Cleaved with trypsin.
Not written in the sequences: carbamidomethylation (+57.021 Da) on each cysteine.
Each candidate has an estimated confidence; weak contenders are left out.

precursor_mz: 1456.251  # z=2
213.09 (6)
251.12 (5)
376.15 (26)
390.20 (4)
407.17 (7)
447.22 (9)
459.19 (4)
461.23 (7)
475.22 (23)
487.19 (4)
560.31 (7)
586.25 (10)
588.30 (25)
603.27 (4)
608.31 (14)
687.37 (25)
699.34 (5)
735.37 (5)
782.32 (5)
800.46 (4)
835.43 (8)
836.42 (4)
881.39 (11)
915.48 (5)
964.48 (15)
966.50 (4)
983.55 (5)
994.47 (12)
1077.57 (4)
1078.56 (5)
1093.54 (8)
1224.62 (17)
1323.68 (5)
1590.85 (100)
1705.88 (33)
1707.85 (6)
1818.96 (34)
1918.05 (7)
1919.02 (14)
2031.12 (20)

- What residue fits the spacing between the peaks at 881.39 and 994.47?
  The residue mass of leucine or isoleucine (L/I) is 113.08, which matches the gap of 113.08.

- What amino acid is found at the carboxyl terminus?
  Lysine (K).

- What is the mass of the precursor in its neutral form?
  2910.487 Da, calculated as (m/z − 1.00728) × 2.

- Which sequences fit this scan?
  FMQPDYVLVIDPGLVFIENIFANEK
Confidence: 99%
Next best: n/a

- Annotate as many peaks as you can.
  int PD 213.09, a2 251.12, int PDY 376.15, y3 390.20, b3 407.17, y4 461.23, int PDYV 475.22, int PDYVL 588.30, y5 608.31, int PDYVLV 687.37, b6 782.32, y7 835.43, b7 881.39, y8 964.48, b8 994.47, y9 1077.57, b9 1093.54, y10 1224.62, y11 1323.68, y14 1590.85, y15 1705.88, y16 1818.96, y17 1918.05, y18 2031.12

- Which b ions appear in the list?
  b3, b6, b7, b8 and b9.